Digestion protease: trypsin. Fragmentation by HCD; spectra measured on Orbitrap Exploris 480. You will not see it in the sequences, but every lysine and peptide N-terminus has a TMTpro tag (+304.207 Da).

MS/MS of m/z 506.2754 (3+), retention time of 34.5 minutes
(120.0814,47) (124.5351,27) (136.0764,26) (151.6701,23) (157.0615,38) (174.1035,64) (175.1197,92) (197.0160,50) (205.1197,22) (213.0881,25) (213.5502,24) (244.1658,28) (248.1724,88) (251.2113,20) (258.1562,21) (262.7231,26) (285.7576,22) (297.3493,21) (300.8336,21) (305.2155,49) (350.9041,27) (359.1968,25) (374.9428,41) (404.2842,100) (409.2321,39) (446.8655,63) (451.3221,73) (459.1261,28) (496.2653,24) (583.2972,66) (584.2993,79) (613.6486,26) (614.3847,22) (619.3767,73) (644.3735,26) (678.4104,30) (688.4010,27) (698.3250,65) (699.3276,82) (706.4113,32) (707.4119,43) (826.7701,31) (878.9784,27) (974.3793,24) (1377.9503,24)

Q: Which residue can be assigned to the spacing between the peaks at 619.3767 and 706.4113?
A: The gap comes to 87.0346. The residue that fits is serine (S), residue mass 87.0320.

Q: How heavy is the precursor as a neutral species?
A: In daltons, 1515.804, from (m/z − 1.00728) × 3.

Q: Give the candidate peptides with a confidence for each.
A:
* VTNSLDSSPHR, probability 0.99

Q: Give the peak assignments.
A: 175.1197 y1 | 205.1197 y3++ | 305.2155 intact tag | 404.2842 b1 | 409.2321 y3 | 496.2653 y4 | 583.2972 y5 | 619.3767 b3 | 678.4104 a4 | 688.4010 b4-H2O | 698.3250 y6 | 706.4113 b4

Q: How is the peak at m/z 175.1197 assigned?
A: Assignment for m/z 175.1197: y1, i.e. the last residue (R), charge 1+.

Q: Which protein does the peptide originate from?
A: Ryanodine receptor 2 (Ryr2, E9Q401), residues 4542 to 4552.

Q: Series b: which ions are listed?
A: b1, b3 and b4.

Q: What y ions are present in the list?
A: y1, y3, y4, y5 and y6.